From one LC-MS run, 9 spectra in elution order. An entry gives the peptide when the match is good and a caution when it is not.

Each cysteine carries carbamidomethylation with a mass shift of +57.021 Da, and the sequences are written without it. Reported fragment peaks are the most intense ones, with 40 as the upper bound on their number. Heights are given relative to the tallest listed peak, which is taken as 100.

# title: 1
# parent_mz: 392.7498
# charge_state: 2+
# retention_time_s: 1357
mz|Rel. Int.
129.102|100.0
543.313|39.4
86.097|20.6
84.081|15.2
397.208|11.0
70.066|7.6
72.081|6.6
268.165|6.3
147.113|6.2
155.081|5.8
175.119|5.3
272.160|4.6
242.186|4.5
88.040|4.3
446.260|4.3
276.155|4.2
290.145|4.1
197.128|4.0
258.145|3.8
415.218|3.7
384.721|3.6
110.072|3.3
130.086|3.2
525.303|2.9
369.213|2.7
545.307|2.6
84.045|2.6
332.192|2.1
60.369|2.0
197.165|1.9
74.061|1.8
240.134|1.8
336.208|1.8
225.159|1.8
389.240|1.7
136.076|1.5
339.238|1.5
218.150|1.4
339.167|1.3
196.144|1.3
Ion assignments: 147.113 y(1), 276.155 y(2), 389.240 y(3), 446.260 y(4), 543.313 y(5), 272.160 y(5)^2, 336.208 y(6)^2, 242.186 b(2), 339.238 b(3), 129.102 y(1)-H2O, 130.086 y(1)-NH3, 258.145 y(2)-H2O, 525.303 y(5)-H2O, 225.159 b(2)-NH3, 268.165 int. PGL, 397.208 int. PGLE, 70.066 Imm-P, 84.045 Imm-E-H2O, 84.081 Imm-K-NH3, 86.097 Imm-L/I
Hits:
  LKPGLEK 99%
Precursor error: -0.5 ppm; Bonds covered: 6 of 6

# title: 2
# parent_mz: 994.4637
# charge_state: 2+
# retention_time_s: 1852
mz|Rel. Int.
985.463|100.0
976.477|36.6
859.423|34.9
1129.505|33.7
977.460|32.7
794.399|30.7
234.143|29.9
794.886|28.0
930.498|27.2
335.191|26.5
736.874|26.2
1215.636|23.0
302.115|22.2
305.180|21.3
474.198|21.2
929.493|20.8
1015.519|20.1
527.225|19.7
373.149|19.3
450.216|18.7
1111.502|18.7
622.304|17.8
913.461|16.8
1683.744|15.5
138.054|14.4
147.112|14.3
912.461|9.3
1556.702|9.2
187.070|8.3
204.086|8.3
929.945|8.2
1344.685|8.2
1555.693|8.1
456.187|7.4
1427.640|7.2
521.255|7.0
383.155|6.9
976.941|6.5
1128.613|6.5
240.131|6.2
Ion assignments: 147.112 y(1), 234.143 y(2), 305.180 y(3), 859.423 y(8), 1015.519 y(9), 1128.613 y(10), 1215.636 y(11), 1344.685 y(12), 736.874 y(13)^2, 929.945 y(17)^2, 187.070 b(2), 1129.505 b(10), 1427.640 b(13), 1555.693 b(14), 1683.744 b(15), 383.155 b(4)-H2O, 1111.502 b(10)-H2O, 985.463 p-H2O^2, 1556.702 b(14) 13C
Hits:
  EGVDDQESLRPSNQQASK 90%
Precursor error: -5.7 ppm; Bonds covered: 13 of 17; From protein: Secretogranin-1 (Chgb, P16014)

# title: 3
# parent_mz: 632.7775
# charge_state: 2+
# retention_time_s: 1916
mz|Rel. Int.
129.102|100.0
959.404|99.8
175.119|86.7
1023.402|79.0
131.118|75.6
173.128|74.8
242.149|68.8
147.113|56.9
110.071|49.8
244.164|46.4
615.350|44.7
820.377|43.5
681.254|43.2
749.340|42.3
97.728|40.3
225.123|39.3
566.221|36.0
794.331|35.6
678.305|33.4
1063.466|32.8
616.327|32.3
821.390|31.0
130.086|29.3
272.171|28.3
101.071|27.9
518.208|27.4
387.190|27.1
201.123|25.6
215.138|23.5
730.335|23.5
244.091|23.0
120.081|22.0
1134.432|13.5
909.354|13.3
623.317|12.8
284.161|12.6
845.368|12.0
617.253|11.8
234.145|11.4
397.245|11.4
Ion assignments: 175.119 y(1), 566.221 y(4), 681.254 y(5), 794.331 y(6), 909.354 y(7), 1023.402 y(8), 242.149 b(2), 617.253 y(5)-CH4SO, 730.335 y(6)-CH4SO, 959.404 y(8)-CH4SO, 1134.432 y(9)-NH3, 225.123 b(2)-NH3, 101.071 Imm-Q
Hits:
  LQNDLDDM[+15.9949]ER 99%
Precursor error: +0.2 ppm; Bonds covered: 6 of 9; From protein: Coiled-coil domain-containing protein 136 (Ccdc136, Q3TVA9)

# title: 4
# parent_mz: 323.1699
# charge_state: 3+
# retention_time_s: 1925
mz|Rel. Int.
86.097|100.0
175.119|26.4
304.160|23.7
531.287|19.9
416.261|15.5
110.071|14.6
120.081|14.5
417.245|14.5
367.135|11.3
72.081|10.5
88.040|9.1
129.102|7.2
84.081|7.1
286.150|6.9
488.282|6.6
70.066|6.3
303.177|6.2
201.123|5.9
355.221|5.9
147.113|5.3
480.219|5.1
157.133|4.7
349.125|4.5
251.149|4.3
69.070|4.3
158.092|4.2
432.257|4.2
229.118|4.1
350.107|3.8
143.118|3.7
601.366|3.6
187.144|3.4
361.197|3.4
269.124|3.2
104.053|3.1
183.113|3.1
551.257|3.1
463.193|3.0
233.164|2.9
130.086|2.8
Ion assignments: 175.119 y(1), 304.160 y(2), 417.245 y(3), 488.282 y(4), 601.366 y(5), 367.135 b(3), 480.219 b(4), 551.257 b(5), 158.092 y(1)-NH3, 286.150 y(2)-H2O, 349.125 b(3)-H2O, 350.107 b(3)-NH3, 463.193 b(4)-NH3, 88.040 a(1), 251.149 int. HL, 86.097 Imm-L/I, 110.071 Imm-H
Hits:
  DNHLAIER 99%
Precursor error: -0.4 ppm; Bonds covered: 5 of 7; From protein: Band 4.1-like protein 1 (Epb41l1, Q9Z2H5)

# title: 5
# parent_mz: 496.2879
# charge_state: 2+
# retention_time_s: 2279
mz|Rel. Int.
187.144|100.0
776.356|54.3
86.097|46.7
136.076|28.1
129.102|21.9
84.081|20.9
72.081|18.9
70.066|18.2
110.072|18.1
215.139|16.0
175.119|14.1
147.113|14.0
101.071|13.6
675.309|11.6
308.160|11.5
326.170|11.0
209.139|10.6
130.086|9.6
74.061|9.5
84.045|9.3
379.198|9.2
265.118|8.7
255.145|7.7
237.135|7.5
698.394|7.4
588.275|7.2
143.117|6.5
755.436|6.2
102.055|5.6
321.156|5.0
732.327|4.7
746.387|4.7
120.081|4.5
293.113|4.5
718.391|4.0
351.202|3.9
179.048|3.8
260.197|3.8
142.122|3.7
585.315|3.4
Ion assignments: 175.119 y(1), 718.391 b(6), 74.061 a(1), 70.066 Imm-P, 72.081 Imm-V, 136.076 Imm-Y
Hits:
  TVRPYTVR 65%
  something unlisted 35%

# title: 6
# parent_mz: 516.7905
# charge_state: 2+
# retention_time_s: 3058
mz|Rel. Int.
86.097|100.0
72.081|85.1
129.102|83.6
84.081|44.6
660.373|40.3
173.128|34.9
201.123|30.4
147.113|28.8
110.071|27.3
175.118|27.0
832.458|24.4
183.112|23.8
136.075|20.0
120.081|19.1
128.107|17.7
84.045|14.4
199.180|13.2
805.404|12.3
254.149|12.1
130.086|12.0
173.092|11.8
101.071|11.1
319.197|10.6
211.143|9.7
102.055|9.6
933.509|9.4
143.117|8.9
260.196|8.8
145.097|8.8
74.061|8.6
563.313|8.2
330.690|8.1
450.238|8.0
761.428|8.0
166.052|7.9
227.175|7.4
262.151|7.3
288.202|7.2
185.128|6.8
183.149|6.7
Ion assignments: 147.113 y(1), 319.197 y(3), 450.238 y(4), 660.373 y(6), 330.690 y(6)^2, 761.428 y(7), 832.458 y(8), 933.509 y(9), 201.123 b(2), 129.102 y(1)-H2O, 130.086 y(1)-NH3, 183.112 b(2)-H2O, 254.149 b(3)-H2O, 173.128 a(2), 145.097 int. TA-CO, 173.092 int. TA, 183.149 int. PL-CO, 211.143 int. PL, 72.081 Imm-V, 74.061 Imm-T, 84.081 Imm-K-NH3, 86.097 Imm-L/I
Hits:
  VTATPLMTAK 99%
Precursor error: -2.0 ppm; Bonds covered: 7 of 9; From protein: Pre-rRNA-processing protein TSR2 homolog (Tsr2, Q8C8T8)

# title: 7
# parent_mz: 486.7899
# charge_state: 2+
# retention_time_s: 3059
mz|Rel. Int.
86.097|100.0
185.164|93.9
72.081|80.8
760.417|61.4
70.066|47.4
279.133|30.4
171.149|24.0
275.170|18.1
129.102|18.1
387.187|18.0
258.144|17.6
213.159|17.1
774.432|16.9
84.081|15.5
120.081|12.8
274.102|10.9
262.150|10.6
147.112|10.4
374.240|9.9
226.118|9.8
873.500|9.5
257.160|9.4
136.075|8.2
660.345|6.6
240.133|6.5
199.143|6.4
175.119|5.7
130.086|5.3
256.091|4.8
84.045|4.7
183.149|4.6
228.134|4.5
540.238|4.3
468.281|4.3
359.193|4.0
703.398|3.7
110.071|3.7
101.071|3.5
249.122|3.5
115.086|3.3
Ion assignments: 147.112 y(1), 275.170 y(2), 374.240 y(3), 703.398 y(6), 760.417 y(7), 873.500 y(8), 213.159 b(2), 129.102 y(1)-H2O, 130.086 y(1)-NH3, 257.160 y(2)-H2O, 258.144 y(2)-NH3, 185.164 a(2), 228.134 int. VQ, 256.091 int. GSE-H2O, 274.102 int. GSE, 387.187 int. IGSE, 72.081 Imm-V, 84.045 Imm-E-H2O, 84.081 Imm-K-NH3, 86.097 Imm-L/I, 101.071 Imm-Q
Hits:
  VIGSELVQK 99%
Precursor error: +0.1 ppm; Bonds covered: 6 of 8; From protein: 26S proteasome regulatory subunit 7 (Psmc2, P46471)

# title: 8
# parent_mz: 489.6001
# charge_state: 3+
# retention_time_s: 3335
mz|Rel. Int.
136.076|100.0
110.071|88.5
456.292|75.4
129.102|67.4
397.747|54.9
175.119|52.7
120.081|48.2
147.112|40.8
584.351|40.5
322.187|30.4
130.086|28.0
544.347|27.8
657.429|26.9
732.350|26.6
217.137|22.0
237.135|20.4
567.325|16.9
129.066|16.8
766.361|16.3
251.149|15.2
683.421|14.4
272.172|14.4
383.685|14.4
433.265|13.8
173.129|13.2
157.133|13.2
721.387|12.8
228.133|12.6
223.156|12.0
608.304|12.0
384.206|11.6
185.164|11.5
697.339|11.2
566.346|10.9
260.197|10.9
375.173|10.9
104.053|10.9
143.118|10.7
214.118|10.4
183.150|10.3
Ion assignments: 175.119 y(1), 456.292 y(4), 584.351 y(5), 683.421 y(6), 237.135 b(2), 384.206 b(3), 697.339 b(6), 567.325 y(5)-NH3, 766.361 b(7)-H2O, 383.685 b(7)-H2O^2, 110.071 Imm-H, 120.081 Imm-F
Hits:
  VHFANQSVQPLAR 99%
Precursor error: -0.4 ppm; Bonds covered: 7 of 12; From protein: Cilia- and flagella-associated protein 36 (Cfap36, Q8C6E0)

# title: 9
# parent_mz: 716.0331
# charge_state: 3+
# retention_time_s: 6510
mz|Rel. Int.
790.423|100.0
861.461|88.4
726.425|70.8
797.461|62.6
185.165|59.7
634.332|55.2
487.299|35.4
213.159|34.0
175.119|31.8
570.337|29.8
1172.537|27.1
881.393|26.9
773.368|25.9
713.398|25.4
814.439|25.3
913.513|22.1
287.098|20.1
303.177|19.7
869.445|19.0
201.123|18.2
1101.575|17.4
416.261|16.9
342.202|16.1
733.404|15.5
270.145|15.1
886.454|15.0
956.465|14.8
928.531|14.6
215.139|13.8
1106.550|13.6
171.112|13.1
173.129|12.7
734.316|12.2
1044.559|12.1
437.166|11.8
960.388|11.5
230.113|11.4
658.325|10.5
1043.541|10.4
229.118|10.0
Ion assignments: 175.119 y(1), 303.177 y(2), 416.261 y(3), 487.299 y(4), 634.332 y(5), 733.404 y(6), 790.423 y(7), 861.461 y(8), 213.159 b(2), 342.202 b(3), 773.368 b(7), 886.454 b(8), 1172.537 b(11), 570.337 y(5)-CH4SO, 726.425 y(7)-CH4SO, 797.461 y(8)-CH4SO, 185.165 a(2), 171.112 int. LG, 201.123 int. DL-CO, 229.118 int. DL, 230.113 int. TQ, 287.098 int. GND
Hits:
  VIESTQDLGNDLAGVM[+15.9949]ALQR 99%
Precursor error: +1.8 ppm; Bonds covered: 13 of 19; From protein: Spectrin beta chain, non-erythrocytic 1 (Sptbn1, Q62261)

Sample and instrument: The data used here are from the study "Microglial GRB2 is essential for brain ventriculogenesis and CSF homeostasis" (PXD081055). Organism: Mus musculus. Sample details: material: whole brain; genotype: wild type (Grb2 fl/fl control). Digested with trypsin. Instrument: Q Exactive Plus, HCD.